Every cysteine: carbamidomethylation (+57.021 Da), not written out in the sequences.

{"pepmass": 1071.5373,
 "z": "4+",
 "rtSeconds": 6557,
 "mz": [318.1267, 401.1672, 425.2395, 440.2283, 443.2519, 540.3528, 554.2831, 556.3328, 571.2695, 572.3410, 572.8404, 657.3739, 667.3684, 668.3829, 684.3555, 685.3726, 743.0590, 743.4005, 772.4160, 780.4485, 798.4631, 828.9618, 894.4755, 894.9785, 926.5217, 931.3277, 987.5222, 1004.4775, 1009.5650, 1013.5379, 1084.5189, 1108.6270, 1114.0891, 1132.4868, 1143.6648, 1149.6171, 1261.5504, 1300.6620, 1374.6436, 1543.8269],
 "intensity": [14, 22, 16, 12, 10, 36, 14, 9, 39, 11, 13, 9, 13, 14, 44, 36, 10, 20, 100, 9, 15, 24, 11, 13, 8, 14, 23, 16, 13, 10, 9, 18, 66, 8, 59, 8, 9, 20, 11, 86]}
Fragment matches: {"318.1267": "int(WM)", "401.1672": "int(PTSD)", "425.2395": "b4-18", "440.2283": "int(PGVW)", "443.2519": "b4", "540.3528": "y5", "556.3328": "b5", "571.2695": "int(PGVWM)", "572.3410": "y11^2", "572.8404": "y11^2 M+1", "667.3684": "b6-18", "684.3555": "int(PGVWMI)", "685.3726": "b6", "743.0590": "y21^3", "772.4160": "y15^2", "780.4485": "b7-18", "798.4631": "b7", "828.9618": "y16^2", "894.4755": "y17^2", "894.9785": "y17^2 M+1", "926.5217": "b8", "987.5222": "y18^2", "1009.5650": "b9-18", "1108.6270": "b10-18", "1114.0891": "y21^2", "1143.6648": "y11", "1149.6171": "y22^2", "1543.8269": "y15"}
Proposed sequence: LDLTLEIQTVGEQEN(deam)GDEAPGVWMIPTSDPAANLHPAKPK
Probability: 80%
Other possibilities: LDLTLEIQTVGEQ(deam)ENGDEAPGVWMIPTSDPAANLHPAKPK (prob. 10%)
Positional isomers that this scan does not fully resolve.
From protein: DNA-dependent protein kinase catalytic subunit (PRKDC, P78527); Protein positions: 579-618; Taxon: Homo sapiens; Observed mass: 4282.120 Da

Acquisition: The analysed material came from Homo sapiens. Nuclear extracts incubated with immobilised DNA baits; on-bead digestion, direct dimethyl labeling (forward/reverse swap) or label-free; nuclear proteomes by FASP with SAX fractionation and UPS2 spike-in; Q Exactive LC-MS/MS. Sample conditions: treatment: SP1 motif DNA; method: label-free. Enzyme used for proteolysis: trypsin. The experiment used HCD for fragmentation.